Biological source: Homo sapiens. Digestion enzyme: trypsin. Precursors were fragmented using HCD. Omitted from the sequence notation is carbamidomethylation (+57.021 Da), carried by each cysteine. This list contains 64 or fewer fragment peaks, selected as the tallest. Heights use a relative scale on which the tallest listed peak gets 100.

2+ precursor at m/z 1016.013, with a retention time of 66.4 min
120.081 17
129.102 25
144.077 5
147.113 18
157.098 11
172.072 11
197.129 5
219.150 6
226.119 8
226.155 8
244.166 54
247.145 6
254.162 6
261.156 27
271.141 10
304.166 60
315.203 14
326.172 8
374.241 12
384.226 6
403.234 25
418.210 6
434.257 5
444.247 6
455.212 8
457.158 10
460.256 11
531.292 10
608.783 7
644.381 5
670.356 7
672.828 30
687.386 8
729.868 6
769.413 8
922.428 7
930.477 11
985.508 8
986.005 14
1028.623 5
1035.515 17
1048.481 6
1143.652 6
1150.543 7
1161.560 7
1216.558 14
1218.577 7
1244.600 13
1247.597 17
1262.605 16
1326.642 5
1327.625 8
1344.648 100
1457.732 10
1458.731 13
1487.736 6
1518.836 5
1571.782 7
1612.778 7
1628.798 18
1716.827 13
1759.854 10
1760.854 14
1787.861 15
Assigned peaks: {"y1 +K": 147.113, "y3 +MR": 434.257, "y7": 922.428, "y8 +I": 1035.515, "y9 +D": 1150.543, "y10 +P": 1247.597, "y11 +P": 1344.648, "y11++": 672.828, "y12 +L": 1457.732, "y13 +N": 1571.782, "y14 +G": 1628.798, "b1 +[+43.0058]-L": 157.098, "b2 +F": 304.166, "b3 +V": 403.234, "b4 +G": 460.256, "b6 +NL": 687.386, "y11-H2O": 1326.642, "y11-NH3": 1327.625, "b6-NH3": 670.356, "a1": 129.102, "int. GN-CO": 144.077, "int. GN": 172.072, "int. FV-CO": 219.150, "int. FV": 247.145, "int. VGN": 271.141, "int. PDI": 326.172, "int. VGNL": 384.226, "int. FVGN": 418.210, "immonium F": 120.081, "y12 isotope": 1458.731}
Hits:
- [+43.0058]-LFVGNLPPDITEEEMRK | 99%
Explained intensity: 57%
Bonds covered: 12 of 16
Protein match: Non-POU domain-containing octamer-binding protein (NONO, Q15233)
Residues: 76-92
Observed mass: 2030.011 Da
Order taken from the database: T11-E14, M15-R16